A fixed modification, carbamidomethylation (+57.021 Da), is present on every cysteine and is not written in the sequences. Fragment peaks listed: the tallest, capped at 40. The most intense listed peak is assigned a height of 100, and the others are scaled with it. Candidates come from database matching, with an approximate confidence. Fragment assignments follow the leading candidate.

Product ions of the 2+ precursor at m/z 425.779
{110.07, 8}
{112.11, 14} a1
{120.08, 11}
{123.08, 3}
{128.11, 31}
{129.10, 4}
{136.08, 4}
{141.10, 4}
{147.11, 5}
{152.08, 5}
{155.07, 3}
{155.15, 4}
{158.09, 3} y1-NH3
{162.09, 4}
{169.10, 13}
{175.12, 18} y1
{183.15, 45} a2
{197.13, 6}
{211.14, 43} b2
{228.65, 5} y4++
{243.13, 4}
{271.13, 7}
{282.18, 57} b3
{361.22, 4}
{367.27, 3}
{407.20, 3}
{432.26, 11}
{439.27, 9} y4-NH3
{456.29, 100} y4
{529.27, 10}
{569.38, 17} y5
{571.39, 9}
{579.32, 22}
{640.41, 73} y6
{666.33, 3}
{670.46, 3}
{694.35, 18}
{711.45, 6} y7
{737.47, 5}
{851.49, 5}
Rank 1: [Delta:H(2)C(2)]-LAAIPIAR (high, 85%); or something else (very low, 15%)
Modifications: an acetaldehyde adduct on the N-terminus | Monoisotopic mass: 849.5436 Da | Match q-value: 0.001 | Neutral mass: 849.543 Da

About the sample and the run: The sample was obtained from Nicotiana benthamiana. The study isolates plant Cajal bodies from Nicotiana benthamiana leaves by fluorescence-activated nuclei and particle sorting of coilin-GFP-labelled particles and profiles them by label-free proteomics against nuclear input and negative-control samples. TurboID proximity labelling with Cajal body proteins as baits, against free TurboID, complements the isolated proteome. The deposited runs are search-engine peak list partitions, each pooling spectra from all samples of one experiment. Conditions of this sample: material: leaf nuclear fractions and isolated Cajal bodies; extract: fluorescence-activated sorted nuclei and particles, crosslink reversed; method: label-free, Orbitrap Exploris 480, top20 HCD; pooled peak list. The digestion used trypsin. The software merged each recognised isotope cluster into one peak at charge 1.